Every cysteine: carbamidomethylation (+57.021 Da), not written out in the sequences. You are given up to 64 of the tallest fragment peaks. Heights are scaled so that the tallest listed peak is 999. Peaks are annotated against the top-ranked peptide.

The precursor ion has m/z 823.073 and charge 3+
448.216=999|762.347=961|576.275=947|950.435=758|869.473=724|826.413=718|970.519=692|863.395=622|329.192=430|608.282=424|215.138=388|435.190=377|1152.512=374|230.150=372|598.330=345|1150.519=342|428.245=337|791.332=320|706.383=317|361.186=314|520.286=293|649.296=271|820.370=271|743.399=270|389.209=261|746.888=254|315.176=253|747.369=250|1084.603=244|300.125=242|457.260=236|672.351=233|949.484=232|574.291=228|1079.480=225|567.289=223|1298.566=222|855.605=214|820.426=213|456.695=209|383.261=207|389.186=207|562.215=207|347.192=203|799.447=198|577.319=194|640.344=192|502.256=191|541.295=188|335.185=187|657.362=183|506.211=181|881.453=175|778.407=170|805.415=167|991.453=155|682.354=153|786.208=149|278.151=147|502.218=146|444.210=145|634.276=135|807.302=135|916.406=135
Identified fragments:
230.150,b2
361.186,y3
435.190,internal-SFAE
448.216,y4
576.275,y5
649.296,y11^2
762.347,y6
863.395,y7
869.473,b9
950.435,y8
970.519,b10
1079.480,y9
1150.519,y10
Interpretation: TKPDGTLGVTISFAESTWQSADR
Certainty: 99%
Runners-up: -
Chemical formula: C107H167N29O38; Monoisotopic mass: 2466.2027 Da; Matched intensity: 38%; Observed mass: 2466.197 Da; Residues whose order the peaks leave open: T1-K2, P3-V9, I11-S12, A21-R23

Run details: Sample organism: Arabidopsis thaliana. Experimental condition: extract: IgG bead affinity purification, in-gel tryptic digest. Protease used: trypsin. Which instrument? maXis.